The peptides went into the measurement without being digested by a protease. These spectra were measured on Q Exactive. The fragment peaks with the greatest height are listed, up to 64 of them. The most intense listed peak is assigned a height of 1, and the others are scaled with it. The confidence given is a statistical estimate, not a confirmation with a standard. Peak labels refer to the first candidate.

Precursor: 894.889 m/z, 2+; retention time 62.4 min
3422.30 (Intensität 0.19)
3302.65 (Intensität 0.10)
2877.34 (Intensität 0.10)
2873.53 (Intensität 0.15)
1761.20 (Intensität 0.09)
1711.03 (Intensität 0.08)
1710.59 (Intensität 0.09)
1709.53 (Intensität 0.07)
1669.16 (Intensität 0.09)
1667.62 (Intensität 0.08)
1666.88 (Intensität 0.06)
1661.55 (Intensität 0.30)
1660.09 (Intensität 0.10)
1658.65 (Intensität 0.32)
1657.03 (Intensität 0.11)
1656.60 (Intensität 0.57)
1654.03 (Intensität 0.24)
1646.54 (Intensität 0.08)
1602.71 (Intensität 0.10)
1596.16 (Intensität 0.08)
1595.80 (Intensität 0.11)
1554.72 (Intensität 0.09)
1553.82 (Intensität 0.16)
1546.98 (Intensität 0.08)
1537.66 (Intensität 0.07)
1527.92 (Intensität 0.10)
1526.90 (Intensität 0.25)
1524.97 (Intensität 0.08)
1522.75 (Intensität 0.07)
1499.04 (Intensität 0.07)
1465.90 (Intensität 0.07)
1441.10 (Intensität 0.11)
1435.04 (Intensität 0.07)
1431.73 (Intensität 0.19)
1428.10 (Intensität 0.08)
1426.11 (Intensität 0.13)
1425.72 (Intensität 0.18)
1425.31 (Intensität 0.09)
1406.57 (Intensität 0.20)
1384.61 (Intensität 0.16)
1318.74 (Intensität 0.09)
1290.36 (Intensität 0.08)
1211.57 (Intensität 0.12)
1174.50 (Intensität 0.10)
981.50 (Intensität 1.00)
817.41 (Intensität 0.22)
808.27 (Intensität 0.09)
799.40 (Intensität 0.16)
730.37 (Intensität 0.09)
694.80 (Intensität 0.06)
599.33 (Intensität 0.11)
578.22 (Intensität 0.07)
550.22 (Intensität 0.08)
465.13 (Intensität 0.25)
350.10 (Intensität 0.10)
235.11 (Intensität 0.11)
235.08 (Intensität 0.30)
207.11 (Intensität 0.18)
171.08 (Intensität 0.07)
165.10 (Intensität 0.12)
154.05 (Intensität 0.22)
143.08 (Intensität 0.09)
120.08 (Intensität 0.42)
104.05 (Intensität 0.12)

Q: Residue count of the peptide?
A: Peptide length = 15 residues.

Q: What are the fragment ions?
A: imm. M = 104.05, imm. F = 120.08, y1 = 165.10, b2-CH4SO = 171.08, b2 = 235.08, b3 = 350.10, b4 = 465.13, a5 = 550.22, b5 = 578.22, int. PRLMT = 599.33, b12-H2O^2+ = 694.80, int. PRLMTM = 730.37, b7 = 808.27, y8 = 981.50, b10 = 1174.50, y10 = 1211.57, b13 = 1537.66

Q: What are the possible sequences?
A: {"SM[Oxidation]DDLDDPRLMTMSF-[Amidated]": 0.99}

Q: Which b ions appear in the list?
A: b2, b3, b4, b5, b7, b10 and b13.

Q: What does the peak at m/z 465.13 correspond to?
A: The ion at m/z 465.13 is b4, corresponding to the first 4 residues (SMDD), charge 1+.

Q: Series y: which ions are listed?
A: y1, y8 and y10.